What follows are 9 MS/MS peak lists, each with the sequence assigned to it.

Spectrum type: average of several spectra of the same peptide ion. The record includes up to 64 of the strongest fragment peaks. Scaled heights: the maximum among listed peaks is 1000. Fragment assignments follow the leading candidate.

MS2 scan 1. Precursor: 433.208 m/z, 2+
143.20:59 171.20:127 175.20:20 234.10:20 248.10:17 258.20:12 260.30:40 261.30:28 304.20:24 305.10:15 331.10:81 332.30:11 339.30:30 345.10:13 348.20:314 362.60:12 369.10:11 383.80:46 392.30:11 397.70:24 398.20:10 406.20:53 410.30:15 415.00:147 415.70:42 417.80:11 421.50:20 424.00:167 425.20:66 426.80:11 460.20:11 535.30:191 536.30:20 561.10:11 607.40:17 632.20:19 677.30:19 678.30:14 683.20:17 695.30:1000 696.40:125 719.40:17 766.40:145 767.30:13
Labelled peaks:
mz,ion
406.20,y4
535.30,y5 +E
695.30,y6 +C[Carbamidomethyl]
348.20,y6++
766.40,y7 +A
383.80,y7++
171.20,b2 +VA
331.10,b3 +C[Carbamidomethyl]
339.30,y6-H2O++
143.20,a2
424.00,precursor-H2O++
536.30,y5 isotope
696.40,y6 isotope
767.30,y7 isotope
Hits:
#1 VAC[Carbamidomethyl]ETASK [0.99]
Mods: carbamidomethylation on C3

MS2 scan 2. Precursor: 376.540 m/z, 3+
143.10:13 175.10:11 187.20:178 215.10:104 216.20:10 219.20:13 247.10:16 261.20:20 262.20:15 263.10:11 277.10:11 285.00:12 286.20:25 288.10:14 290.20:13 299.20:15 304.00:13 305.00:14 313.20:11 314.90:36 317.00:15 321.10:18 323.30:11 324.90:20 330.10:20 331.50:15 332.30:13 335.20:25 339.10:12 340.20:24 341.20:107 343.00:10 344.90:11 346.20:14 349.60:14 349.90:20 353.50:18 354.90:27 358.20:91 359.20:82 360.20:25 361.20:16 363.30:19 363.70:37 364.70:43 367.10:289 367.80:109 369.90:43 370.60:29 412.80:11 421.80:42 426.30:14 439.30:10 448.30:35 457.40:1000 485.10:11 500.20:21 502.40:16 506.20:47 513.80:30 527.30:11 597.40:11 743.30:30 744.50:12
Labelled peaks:
mz,ion
314.90,y6++
743.30,y7 +D
421.80,y8++ +V
457.40,y9++ +A
513.80,y10++ +L
215.10,b2 +TL
286.20,b3 +A
500.20,b5 +VD
448.30,y9-H2O++
367.10,b4-H2O
187.20,a2
Hits:
#1 TLAVDTTAHAK [0.99]
Mods: none

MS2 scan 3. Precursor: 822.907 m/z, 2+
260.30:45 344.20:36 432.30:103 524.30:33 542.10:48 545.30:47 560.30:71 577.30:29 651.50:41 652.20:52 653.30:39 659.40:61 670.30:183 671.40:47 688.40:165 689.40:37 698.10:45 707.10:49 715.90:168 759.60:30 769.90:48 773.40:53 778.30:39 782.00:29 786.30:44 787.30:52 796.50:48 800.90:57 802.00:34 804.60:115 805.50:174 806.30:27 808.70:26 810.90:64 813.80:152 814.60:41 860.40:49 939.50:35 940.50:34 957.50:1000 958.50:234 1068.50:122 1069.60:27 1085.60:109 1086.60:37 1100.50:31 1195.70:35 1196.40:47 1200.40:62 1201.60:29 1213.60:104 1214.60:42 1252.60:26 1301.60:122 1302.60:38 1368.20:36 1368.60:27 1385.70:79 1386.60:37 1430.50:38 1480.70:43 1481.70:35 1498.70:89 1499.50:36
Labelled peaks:
mz,ion
260.30,y2 +IK
432.30,y4 +GD
545.30,y5 +I
659.40,y6 +N
773.40,y7 +N
860.40,y8 +S
957.50,y9 +P
1085.60,y10 +Q
1301.60,y12 +TD
651.50,y12++
715.90,y13++ +E
344.20,b3 +TIE
560.30,b5 +TD
688.40,b6 +Q
1100.50,b10
1213.60,b11 +I
1385.70,b13 +GD
1498.70,b14 +I
939.50,y9-H2O
1068.50,y10-NH3
670.30,b6-H2O
1195.70,b11-H2O
1252.60,b12-H2O
1368.60,b13-NH3
1480.70,b14-H2O
813.80,precursor-H2O++
689.40,b6 isotope
958.50,y9 isotope
1069.60,y10-NH3 isotope
1086.60,y10 isotope
1214.60,b11 isotope
1302.60,y12 isotope
1386.60,b13 isotope
1499.50,b14 isotope
Hits:
#1 TIETDQPSNNIGDIK [0.99]
Mods: none

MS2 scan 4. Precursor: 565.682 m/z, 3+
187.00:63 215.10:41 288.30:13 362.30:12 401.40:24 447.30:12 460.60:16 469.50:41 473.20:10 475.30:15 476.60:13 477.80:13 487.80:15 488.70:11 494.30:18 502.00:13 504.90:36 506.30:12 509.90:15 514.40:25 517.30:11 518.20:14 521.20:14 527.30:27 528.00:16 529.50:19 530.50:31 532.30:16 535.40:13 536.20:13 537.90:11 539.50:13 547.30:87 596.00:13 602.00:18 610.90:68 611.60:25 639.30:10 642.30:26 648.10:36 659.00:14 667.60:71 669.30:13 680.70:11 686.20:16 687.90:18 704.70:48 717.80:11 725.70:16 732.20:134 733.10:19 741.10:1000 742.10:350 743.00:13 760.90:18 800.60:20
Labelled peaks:
mz,ion
401.40,y3 +LLR
514.40,y4 +I
642.30,y5 +Q
800.60,y7 +GT
469.50,y8++ +H
504.90,y9++ +A
610.90,y11++ +VI
667.60,y12++ +L
741.10,y13++ +F
215.10,b2 +TI
527.30,b10++
648.10,b12++ +QI
704.70,b13++ +L
732.20,y13-H2O++
Hits:
#1 TIFLVIAHGTQILLR [0.99]
Mods: none

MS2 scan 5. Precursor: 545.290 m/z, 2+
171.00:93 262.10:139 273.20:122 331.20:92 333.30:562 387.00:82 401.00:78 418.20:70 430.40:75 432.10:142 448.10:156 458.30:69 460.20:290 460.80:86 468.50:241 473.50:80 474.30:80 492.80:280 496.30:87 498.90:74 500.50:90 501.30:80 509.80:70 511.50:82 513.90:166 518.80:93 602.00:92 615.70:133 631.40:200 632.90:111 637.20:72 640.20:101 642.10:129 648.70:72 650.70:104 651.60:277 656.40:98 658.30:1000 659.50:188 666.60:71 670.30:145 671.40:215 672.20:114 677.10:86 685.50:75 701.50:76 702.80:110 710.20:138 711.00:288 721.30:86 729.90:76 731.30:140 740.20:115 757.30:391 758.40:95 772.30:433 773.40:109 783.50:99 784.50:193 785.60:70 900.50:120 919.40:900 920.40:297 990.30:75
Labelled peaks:
mz,ion
333.30,y2 +WK
448.10,y3 +D
658.30,y5 +PI
772.30,y6 +N
919.40,y7 +F
460.20,y7++
990.30,y8 +A
171.00,b2 +VA
432.10,b4 +FN
757.30,b7 +PID
740.20,b7-NH3
758.40,b7 isotope
773.40,y6 isotope
920.40,y7 isotope
Hits:
#1 VAFNPIDWK [0.99]
Mods: none

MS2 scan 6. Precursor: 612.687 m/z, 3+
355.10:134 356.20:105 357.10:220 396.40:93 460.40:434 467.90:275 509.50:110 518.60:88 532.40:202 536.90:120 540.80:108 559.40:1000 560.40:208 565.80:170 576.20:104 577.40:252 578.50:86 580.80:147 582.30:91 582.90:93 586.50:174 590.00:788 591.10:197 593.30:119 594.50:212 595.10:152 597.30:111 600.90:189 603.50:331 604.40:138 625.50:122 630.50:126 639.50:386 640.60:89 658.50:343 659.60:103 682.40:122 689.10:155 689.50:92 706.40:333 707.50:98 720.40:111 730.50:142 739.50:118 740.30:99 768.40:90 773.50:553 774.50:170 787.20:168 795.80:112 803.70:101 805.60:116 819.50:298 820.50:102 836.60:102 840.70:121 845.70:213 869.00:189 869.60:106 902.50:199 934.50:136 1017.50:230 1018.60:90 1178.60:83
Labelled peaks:
mz,ion
460.40,y4
559.40,y5 +V
658.50,y6 +V
773.50,y7 +D
902.50,y8 +E
1017.50,y9 +D
509.50,y9++
565.80,y10++ +L
840.70,y15++
869.00,y16++ +G
593.30,b6
706.40,b7 +L
819.50,b8 +L
934.50,b9 +D
467.90,b9++
532.40,b10++ +E
1178.60,b11 +D
590.00,b11++
639.50,b12++ +V
689.10,b13++ +V
739.50,b14++ +T
845.70,b16++ +IV
580.80,b11-H2O++
630.50,b12-H2O++
730.50,b14-H2O++
836.60,b16-H2O++
560.40,y5 isotope
659.60,y6 isotope
707.50,b7 isotope
774.50,y7 isotope
820.50,b8 isotope
1018.60,y9 isotope
Hits:
#1 VGLSHVLLDEDVVTIVK [0.99]
Mods: none

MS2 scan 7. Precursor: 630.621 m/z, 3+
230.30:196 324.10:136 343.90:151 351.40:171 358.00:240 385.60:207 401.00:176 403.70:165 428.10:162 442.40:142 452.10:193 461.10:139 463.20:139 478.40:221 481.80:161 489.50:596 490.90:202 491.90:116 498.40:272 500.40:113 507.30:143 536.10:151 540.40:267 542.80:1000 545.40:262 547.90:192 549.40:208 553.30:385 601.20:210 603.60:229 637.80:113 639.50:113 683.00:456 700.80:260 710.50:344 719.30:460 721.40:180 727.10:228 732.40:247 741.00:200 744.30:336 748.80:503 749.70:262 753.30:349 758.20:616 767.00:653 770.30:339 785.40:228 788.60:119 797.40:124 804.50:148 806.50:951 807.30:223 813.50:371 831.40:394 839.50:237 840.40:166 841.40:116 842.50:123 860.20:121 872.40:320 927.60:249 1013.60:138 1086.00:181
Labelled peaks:
mz,ion
719.30,y6
806.50,y7 +S
403.70,y7++
553.30,y10++ +NNA
767.00,y14++
831.40,y15++ +E
358.00,b3 +VEE
785.40,b7
507.30,b9++ +NN
542.80,b10++ +A
700.80,b13++ +STQ
744.30,b14++ +S
872.40,b16++ +QQ
601.20,y5-NH3
498.40,b9-H2O++
Hits:
#1 VEEPDSQNNASTQSQQK [0.90]
Mods: none

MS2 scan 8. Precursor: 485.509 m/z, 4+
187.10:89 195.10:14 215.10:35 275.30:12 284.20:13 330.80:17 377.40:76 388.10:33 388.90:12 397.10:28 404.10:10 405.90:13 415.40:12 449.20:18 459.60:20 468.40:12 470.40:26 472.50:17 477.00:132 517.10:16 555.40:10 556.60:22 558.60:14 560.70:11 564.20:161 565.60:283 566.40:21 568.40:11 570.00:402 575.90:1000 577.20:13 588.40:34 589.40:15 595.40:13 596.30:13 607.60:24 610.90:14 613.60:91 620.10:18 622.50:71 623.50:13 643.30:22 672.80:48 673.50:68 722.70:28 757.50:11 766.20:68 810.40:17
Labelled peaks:
mz,ion
388.10,y3 +LKK
588.40,y5 +AE
565.60,y10++
377.40,y10+++
622.50,y11++ +N
672.80,y12++ +T
722.70,y13++ +V
766.20,y14++ +S
575.90,y16+++ +GH
215.10,b2 +TI
187.10,a2
613.60,y17+++ or y11-H2O++
589.40,y5 isotope
Hits:
#1 TIGHSVTNPDDTIAELKK [0.99]
Mods: none

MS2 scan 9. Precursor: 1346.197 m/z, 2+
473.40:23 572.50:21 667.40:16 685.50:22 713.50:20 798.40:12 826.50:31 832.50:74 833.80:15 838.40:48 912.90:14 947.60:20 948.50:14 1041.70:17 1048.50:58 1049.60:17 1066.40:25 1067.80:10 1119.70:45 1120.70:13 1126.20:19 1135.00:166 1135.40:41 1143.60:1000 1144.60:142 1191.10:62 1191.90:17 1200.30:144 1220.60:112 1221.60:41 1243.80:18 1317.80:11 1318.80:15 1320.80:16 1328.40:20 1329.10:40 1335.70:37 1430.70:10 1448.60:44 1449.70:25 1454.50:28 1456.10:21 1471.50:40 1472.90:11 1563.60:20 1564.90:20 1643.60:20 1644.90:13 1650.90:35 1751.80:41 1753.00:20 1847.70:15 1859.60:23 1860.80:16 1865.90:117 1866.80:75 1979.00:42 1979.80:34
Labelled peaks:
mz,ion
473.40,y4
832.50,y7 +FLV
947.60,y8 +D
1048.50,y9 +T
1119.70,y10 +A
1220.60,y11 +T
1335.70,y12 +D
1448.60,y13 +I
1563.60,y14 +D
1650.90,y15 +S
1751.80,y16 +T
1865.90,y17 +N
1143.60,y21++
1200.30,y22++ +L
713.50,b6
826.50,b7 +L
1471.50,b13
1191.10,y22-H2O++
1454.50,b13-NH3
1135.00,y21-H2O++ or y21-NH3++
948.50,y8 isotope
1049.60,y9 isotope
1120.70,y10 isotope
1221.60,y11 isotope
1449.70,y13 isotope
1753.00,y16 isotope
1866.80,y17 isotope
Hits:
#1 YELPPLLNTSDIDTATDFLVNIAR [0.99]
Mods: none

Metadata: The sample is from Schizosaccharomyces pombe. Ion dissociation was performed by CID. Low-resolution MS/MS; allow 0.5 m/z on fragment masses.